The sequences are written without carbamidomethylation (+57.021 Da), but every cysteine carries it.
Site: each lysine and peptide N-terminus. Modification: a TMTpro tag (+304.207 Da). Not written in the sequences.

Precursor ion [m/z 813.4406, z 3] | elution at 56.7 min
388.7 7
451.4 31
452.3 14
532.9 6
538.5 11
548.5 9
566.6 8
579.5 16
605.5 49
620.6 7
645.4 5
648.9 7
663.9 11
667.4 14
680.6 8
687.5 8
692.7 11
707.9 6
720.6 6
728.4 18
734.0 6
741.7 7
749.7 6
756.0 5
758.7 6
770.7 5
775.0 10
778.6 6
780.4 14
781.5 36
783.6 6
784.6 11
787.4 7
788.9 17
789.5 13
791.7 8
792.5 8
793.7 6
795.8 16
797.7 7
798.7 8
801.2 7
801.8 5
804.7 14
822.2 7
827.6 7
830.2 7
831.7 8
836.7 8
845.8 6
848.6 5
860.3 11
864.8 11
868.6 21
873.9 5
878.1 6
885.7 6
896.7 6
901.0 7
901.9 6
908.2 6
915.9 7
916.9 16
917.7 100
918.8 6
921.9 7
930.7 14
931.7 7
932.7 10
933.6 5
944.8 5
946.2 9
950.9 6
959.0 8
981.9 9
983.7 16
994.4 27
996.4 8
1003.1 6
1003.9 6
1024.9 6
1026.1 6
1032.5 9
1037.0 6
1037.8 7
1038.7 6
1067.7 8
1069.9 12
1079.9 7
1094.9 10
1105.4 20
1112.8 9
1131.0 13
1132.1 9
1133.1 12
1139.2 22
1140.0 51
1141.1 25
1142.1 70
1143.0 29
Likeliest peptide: FWETDESSKDGPK
Certainty: firm, 99%
Other possibilities: n/a
Theoretical neutral mass: 2437.2947 Da
Share of listed intensity explained: 26%
Backbone bonds with an ion: 8 of 12
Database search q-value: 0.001
Protein: Pumilio homolog 1 (PUM1, Q14671)
Species: Homo sapiens
Observed mass: 2437.300 Da
Fragment ions: y1 451.4, y2 548.5, y3 605.5, y4 720.6, y8++ 728.4, y10++ 836.7, b9++ 860.3, b4 868.6, b10++ 917.7, b11++ 946.2, b5 983.7, y12++ or b12++ 994.4, b6 1112.8

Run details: Sample species: Homo sapiens. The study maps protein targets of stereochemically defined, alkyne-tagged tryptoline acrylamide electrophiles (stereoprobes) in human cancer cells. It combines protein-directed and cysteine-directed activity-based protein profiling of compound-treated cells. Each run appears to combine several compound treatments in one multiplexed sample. The sample: strain: Ramos; material: cells. Enzyme used for proteolysis: trypsin. Which fragmentation method? CID. Fragment masses are of low resolution, good to about 0.5 m/z.